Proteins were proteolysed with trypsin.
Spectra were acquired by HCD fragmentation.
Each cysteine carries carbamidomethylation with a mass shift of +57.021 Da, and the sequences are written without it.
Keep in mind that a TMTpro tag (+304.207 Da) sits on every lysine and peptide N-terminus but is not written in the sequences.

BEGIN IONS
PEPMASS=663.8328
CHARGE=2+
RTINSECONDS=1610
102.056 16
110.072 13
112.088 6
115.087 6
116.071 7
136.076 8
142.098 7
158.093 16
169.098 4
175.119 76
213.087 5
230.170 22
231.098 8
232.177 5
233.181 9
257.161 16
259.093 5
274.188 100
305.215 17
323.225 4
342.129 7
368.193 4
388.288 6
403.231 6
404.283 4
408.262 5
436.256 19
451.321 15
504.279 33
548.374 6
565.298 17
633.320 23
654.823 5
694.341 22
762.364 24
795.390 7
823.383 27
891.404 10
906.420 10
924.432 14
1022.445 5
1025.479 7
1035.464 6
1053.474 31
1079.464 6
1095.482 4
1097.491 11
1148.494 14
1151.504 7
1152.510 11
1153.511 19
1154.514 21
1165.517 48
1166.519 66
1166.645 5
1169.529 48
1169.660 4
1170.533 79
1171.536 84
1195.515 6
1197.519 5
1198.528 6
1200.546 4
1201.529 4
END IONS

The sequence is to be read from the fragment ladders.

The precursor, m/z 663.8328 with charge state 2+, has neutral mass 1325.651 Da.

The y series is read from the C-terminus and starts from water plus a proton (19.018):
y1 175.119: +156.101 = R
y2 274.188: +99.069 = V
y3 403.231: +129.043 = E
y4 504.279: +101.048 = T
y5 633.320: +129.041 = E
y6 762.364: +129.044 = E
y7 891.404: +129.040 = E
MH+ minus the last y ion: 435.25 = M with the terminal +304.21

b ladder (N-terminus first), start = proton (1.007):
b1 436.256: +435.249 = M with the terminal +304.21
b2 565.298: +129.042 = E
b3 694.341: +129.043 = E
b4 823.383: +129.042 = E
b5 924.432: +101.049 = T
b6 1053.474: +129.042 = E
From the last b ion to the whole peptide (MH+, less water): 255.17 = perhaps R + V (order unknown)

The matching sequence is MEEETEVR, which has a calculated mass of 1325.646 Da.

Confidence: 0.99
Peaks accounted for: 175.12 y1, 274.19 y2, 403.23 y3, 504.28 y4, 633.32 y5, 762.36 y6, 891.40 y7, 436.26 b1, 565.30 b2, 694.34 b3, 823.38 b4, 924.43 b5, 1053.47 b6, 158.09 y1-NH3, 257.16 y2-NH3, 906.42 b5-H2O, 1035.46 b6-H2O, 408.26 a1, 795.39 a4, 1025.48 a6, 654.82 parent-H2O^2+, 213.09 internal ET-H2O, 231.10 internal ET, 259.09 internal EE, 102.06 E immonium, 112.09 R-NH3 immonium, 305.22 tag ion